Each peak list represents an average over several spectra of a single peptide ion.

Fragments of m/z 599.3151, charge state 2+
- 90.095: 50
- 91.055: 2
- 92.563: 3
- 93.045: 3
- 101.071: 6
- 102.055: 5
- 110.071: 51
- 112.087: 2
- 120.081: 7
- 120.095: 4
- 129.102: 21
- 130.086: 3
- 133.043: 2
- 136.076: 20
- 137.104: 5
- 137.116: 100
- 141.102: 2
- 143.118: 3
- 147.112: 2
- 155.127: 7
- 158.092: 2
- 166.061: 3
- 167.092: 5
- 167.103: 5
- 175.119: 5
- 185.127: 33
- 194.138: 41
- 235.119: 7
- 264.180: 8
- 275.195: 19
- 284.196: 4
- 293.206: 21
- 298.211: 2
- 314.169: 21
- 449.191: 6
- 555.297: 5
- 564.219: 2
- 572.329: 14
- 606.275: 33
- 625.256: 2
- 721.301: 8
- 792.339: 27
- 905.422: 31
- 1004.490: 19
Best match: GK[Label:13C(6)15N(2)]VIADYEER[Label:13C(6)15N(4)]
P(correct): 99%
Monoisotopic mass: 1196.6156 Da
Protein's organism: Escherichia coli
Assignments: 185.127 [y1] | 314.169 [y2] | 606.275 [y4] | 721.301 [y5] | 792.339 [y6] | 905.422 [y7] | 1004.490 [y8] | 194.138 [b2] | 293.206 [b3] | 275.195 [b3-H2O] | 284.196 [internal-VIA] | 102.055 [imm(E)] | 136.076 [imm(Y)]

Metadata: The sample analysed here came from Escherichia coli. Fragmentation was carried out by HCD.